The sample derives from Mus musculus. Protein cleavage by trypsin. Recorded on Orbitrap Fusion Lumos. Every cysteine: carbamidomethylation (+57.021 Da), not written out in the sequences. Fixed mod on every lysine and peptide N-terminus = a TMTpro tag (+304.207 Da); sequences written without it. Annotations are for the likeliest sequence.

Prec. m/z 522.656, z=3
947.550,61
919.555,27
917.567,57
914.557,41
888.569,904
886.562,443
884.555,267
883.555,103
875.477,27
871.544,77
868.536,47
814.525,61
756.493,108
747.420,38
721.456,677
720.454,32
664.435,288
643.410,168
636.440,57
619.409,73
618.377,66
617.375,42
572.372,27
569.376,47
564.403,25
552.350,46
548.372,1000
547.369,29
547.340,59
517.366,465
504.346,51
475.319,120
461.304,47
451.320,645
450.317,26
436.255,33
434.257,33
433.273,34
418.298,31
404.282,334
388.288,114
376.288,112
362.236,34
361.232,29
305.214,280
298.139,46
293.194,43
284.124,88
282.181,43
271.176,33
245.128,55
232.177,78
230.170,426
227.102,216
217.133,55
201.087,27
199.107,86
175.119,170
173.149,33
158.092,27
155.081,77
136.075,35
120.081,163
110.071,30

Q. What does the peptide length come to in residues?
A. 9 residues.

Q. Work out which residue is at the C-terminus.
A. Lysine, i.e. K.

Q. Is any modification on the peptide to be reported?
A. No modifications to list.

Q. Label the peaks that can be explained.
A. 548.372 is y2, 721.456 is b4, 451.320 is y1, 517.366 is b2, 404.282 is b1, 664.435 is b3, 305.214 is cleaved tag, 227.102 is internal-PE, 120.081 is imm(F), 376.288 is a1, 284.124 is internal-GPE, 199.107 is internal-PE-CO, 155.081 is internal-GP, 619.409 is y3, 947.550 is b6, 636.440 is a3, 298.139 is internal-PEA, 201.087 is internal-EA, 919.555 is a6

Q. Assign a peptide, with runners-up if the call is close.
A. VLFGPEAPK
Probability correct: 99%

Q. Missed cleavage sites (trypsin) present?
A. It has none.

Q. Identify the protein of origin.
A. SWI/SNF-related matrix-associated actin-dependent regulator of chromatin subfamily A member 2 (Smarca2, Q6DIC0), residues 610 to 618.

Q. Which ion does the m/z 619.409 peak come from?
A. What appears at m/z 619.409 is y3, namely the last 3 residues (APK), charge 1+.

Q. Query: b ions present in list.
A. b1, b2, b3, b4 and b6.